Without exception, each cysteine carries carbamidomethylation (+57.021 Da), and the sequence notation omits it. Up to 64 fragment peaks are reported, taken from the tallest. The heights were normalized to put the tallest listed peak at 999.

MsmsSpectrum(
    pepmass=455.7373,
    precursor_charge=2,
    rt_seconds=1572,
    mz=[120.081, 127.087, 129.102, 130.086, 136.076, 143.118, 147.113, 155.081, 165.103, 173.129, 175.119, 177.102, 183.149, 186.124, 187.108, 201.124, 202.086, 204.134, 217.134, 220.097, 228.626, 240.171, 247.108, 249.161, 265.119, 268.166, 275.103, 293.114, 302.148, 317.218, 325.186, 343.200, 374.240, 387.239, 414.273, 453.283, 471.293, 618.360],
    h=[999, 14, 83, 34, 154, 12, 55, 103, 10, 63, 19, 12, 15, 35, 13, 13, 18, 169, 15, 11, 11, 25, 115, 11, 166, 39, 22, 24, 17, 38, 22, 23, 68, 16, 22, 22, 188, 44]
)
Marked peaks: {"120.081": "imm. F", "127.087": "internal-PG-CO", "129.102": "y1-H2O", "130.086": "y1-NH3", "136.076": "imm. Y", "147.113": "y1", "155.081": "internal-PG", "186.124": "y2-H2O", "187.108": "y2-NH3", "204.134": "y2", "265.119": "a2", "268.166": "internal-PGI", "275.103": "b2-H2O", "293.114": "b2", "302.148": "internal-FPG", "317.218": "y3", "325.186": "internal-PGIG", "374.240": "y4", "471.293": "y5", "618.360": "y6"}
Candidates, best first:
  EYFPGIGK - confident, 99%
Mods: none
Molecular formula: C44H63N9O12
Monoisotopic mass: 909.4596 Da
Intensity explained: 84%
Backbone bonds with an ion: 6 of 7
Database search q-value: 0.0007

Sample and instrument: The protease here was trypsin. Which instrument and fragmentation? Q Exactive HF and HCD.